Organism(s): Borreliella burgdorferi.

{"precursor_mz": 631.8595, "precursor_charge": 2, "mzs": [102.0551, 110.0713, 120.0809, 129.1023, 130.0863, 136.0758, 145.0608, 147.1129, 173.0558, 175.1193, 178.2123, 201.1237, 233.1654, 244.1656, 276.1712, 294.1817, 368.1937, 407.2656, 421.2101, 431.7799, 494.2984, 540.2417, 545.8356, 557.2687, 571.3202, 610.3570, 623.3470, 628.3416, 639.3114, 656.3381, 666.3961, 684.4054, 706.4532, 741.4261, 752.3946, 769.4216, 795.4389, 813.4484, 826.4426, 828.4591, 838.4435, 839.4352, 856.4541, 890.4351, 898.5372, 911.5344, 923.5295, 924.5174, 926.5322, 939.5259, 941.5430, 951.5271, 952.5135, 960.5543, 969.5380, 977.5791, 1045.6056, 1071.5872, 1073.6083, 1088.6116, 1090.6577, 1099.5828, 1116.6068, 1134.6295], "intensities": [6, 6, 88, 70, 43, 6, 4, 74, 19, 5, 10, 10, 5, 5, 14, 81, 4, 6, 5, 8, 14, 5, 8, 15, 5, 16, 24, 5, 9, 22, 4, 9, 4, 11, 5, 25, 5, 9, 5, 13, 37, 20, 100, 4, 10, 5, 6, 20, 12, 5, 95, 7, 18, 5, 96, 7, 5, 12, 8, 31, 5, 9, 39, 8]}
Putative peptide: none found
Observed mass: 1261.704 Da